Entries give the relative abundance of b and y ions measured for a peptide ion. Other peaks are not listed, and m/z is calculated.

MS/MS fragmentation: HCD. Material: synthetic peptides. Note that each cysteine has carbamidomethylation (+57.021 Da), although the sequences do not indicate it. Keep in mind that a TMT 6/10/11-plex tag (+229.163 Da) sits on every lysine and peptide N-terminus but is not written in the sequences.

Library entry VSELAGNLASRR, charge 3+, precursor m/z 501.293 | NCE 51
<mz>175.119</mz><i>64.0</i> [y(1)]
<mz>245.148</mz><i>2.0</i> [y(4)++]
<mz>301.690</mz><i>2.0</i> [y(5)++]
<mz>329.239</mz><i>36.0</i> [b(1)]
<mz>331.220</mz><i>1.0</i> [y(2)]
<mz>416.271</mz><i>47.0</i> [b(2)]
<mz>418.252</mz><i>2.0</i> [y(3)]
<mz>422.741</mz><i>1.0</i> [y(8)++]
<mz>489.289</mz><i>3.0</i> [y(4)]
<mz>545.313</mz><i>100.0</i> [b(3)]
<mz>602.373</mz><i>1.0</i> [y(5)]
<mz>658.397</mz><i>28.0</i> [b(4)]
<mz>729.434</mz><i>8.0</i> [b(5)]
<mz>773.438</mz><i>1.0</i> [y(7)]
<mz>786.456</mz><i>7.0</i> [b(6)]
<mz>844.475</mz><i>1.0</i> [y(8)]
<mz>900.499</mz><i>3.0</i> [b(7)]

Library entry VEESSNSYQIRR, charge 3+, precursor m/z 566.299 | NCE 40
<mz>175.119</mz><i>100.0</i> [y(1)]
<mz>286.685</mz><i>2.0</i> [y(4)++]
<mz>329.239</mz><i>16.0</i> [b(1)]
<mz>331.220</mz><i>6.0</i> [y(2)]
<mz>368.217</mz><i>3.0</i> [y(5)++]
<mz>411.733</mz><i>3.0</i> [y(6)++]
<mz>444.304</mz><i>2.0</i> [y(3)]
<mz>458.281</mz><i>28.0</i> [b(2)]
<mz>468.754</mz><i>1.0</i> [y(7)++]
<mz>512.270</mz><i>3.0</i> [y(8)++]
<mz>555.786</mz><i>14.0</i> [y(9)++]
<mz>572.363</mz><i>6.0</i> [y(4)]
<mz>587.324</mz><i>40.0</i> [b(3)]
<mz>620.307</mz><i>10.0</i> [y(10)++]
<mz>674.356</mz><i>26.0</i> [b(4)]
<mz>684.829</mz><i>12.0</i> [y(11)++]
<mz>761.388</mz><i>25.0</i> [b(5)]
<mz>761.889</mz><i>14.0</i> [b(11)++]
<mz>875.431</mz><i>14.0</i> [b(6)]
<mz>962.463</mz><i>11.0</i> [b(7)]
<mz>1023.533</mz><i>2.0</i> [y(8)]
<mz>1110.565</mz><i>2.0</i> [y(9)]
<mz>1368.650</mz><i>3.0</i> [y(11)]

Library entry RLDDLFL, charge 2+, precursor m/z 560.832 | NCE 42
<mz>132.102</mz><i>4.0</i> [y(1)]
<mz>279.170</mz><i>5.0</i> [y(2)]
<mz>365.208</mz><i>100.0</i> [b(4)++]
<mz>386.271</mz><i>2.0</i> [b(1)]
<mz>421.750</mz><i>8.0</i> [b(5)++]
<mz>495.285</mz><i>3.0</i> [b(6)++]
<mz>614.382</mz><i>4.0</i> [b(3)]
<mz>729.409</mz><i>24.0</i> [b(4)]
<mz>842.493</mz><i>4.0</i> [b(5)]

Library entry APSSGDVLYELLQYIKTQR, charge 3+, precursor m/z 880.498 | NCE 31
<mz>175.119</mz><i>14.0</i> [y(1)]
<mz>301.207</mz><i>76.0</i> [b(1)]
<mz>303.178</mz><i>5.0</i> [y(2)]
<mz>381.245</mz><i>3.0</i> [y(4)++]
<mz>398.260</mz><i>1.0</i> [b(2)]
<mz>404.225</mz><i>11.0</i> [y(3)]
<mz>437.787</mz><i>3.0</i> [y(5)++]
<mz>485.292</mz><i>2.0</i> [b(3)]
<mz>519.319</mz><i>5.0</i> [y(6)++]
<mz>572.324</mz><i>3.0</i> [b(4)]
<mz>583.348</mz><i>7.0</i> [y(7)++]
<mz>629.346</mz><i>1.0</i> [b(5)]
<mz>639.890</mz><i>9.0</i> [y(8)++]
<mz>696.432</mz><i>16.0</i> [y(9)++]
<mz>744.373</mz><i>30.0</i> [b(6)]
<mz>760.954</mz><i>6.0</i> [y(10)++]
<mz>761.483</mz><i>14.0</i> [y(4)]
<mz>842.485</mz><i>9.0</i> [y(11)++]
<mz>843.441</mz><i>32.0</i> [b(7)]
<mz>899.027</mz><i>6.0</i> [y(12)++]
<mz>948.561</mz><i>20.0</i> [y(13)++]
<mz>956.525</mz><i>35.0</i> [b(8)]
<mz>1034.586</mz><i>5.0</i> [y(15)++]
<mz>1037.630</mz><i>23.0</i> [y(6)]
<mz>1078.102</mz><i>4.0</i> [y(16)++]
<mz>1118.635</mz><i>10.0</i> [b(16)++]
<mz>1119.588</mz><i>12.0</i> [b(9)]
<mz>1121.618</mz><i>7.0</i> [y(17)++]
<mz>1165.689</mz><i>29.0</i> [y(7)]
<mz>1169.159</mz><i>4.0</i> [b(17)++]
<mz>1170.144</mz><i>100.0</i> [y(18)++]
<mz>1233.188</mz><i>16.0</i> [b(18)++]
<mz>1248.631</mz><i>20.0</i> [b(10)]
<mz>1278.773</mz><i>20.0</i> [y(8)]
<mz>1361.715</mz><i>8.0</i> [b(11)]
<mz>1391.857</mz><i>9.0</i> [y(9)]
<mz>1474.799</mz><i>5.0</i> [b(12)]
<mz>1520.900</mz><i>6.0</i> [y(10)]
<mz>1683.963</mz><i>4.0</i> [y(11)]
<mz>1797.047</mz><i>1.0</i> [y(12)]